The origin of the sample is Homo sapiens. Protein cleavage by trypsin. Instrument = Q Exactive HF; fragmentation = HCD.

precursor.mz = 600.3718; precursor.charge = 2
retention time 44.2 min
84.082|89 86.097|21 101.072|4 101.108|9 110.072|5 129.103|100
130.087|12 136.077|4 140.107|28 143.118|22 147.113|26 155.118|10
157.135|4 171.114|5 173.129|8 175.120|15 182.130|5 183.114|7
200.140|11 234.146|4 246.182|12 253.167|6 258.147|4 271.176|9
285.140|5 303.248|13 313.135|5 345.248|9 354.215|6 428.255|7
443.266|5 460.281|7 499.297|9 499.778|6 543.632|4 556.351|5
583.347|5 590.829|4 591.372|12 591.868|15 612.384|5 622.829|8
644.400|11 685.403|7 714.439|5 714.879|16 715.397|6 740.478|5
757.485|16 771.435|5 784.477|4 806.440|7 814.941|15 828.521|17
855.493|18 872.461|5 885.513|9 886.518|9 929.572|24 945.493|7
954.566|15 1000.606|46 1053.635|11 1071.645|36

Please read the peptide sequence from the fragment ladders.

Precursor neutral mass is 1198.729 Da (m/z 600.3718, charge state 2+).

y series (read from the C-terminus; start 19.018, water plus a proton):
y1 147.113: +128.095 = K
y2 246.182: +99.069 = V
y3 345.248: +99.066 = V
y4 460.281: +115.033 = D
y 644.400: +184.119 = a gap, perhaps A + L/I
y 757.485: +113.085 = L/I
y 828.521: +71.036 = A
y 929.572: +101.051 = T
y 1000.606: +71.034 = A
y 1071.645: +71.039 = A
Final y -> MH+: 128.09 = K

b ladder, starting at 1.007 for a proton, read from the N-terminus:
b2 200.140: +199.133 = a gap, perhaps A + K
b3 271.176: +71.036 = A
b5 443.266: +172.090 = a gap, perhaps A + T
b6 556.351: +113.085 = L/I
b 740.478: +184.127 = a gap, perhaps A + L/I
b 855.493: +115.015 = D
b 954.566: +99.073 = V
b 1053.635: +99.069 = V
How far from the last b ion to MH+ minus water? 128.09 = K

Reading, N- to C-terminus: KAATAL[gap 184.127]DVVK (unresolved stretches are given as masses). L = Leu or Ile.

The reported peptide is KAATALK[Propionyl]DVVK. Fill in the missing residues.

- K[Propionyl]: calculated 184.121, observed 184.127
The peptide's calculated mass is 1198.729 Da.

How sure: 0.90
Peak annotations: y1-H2O 129.10, Imm-K-NH3 84.08, y9 1000.61, y10 1071.65, y1 147.11, y8 929.57, Imm-L/I 86.10, b8 855.49, y7 828.52, y6 757.49, precursor-NH3^2 591.87, b9 954.57, precursor-H2O^2 591.37, y2 246.18, y1-NH3 130.09, b2 200.14, y5 644.40, b10 1053.64, y3 345.25, a1 101.11, b3 271.18, b2-NH3 183.11, b8^2 428.26, y4 460.28, b3-H2O 253.17, b4-H2O 354.22, b6 556.35, b5 443.27, b2-H2O 182.13, b7 740.48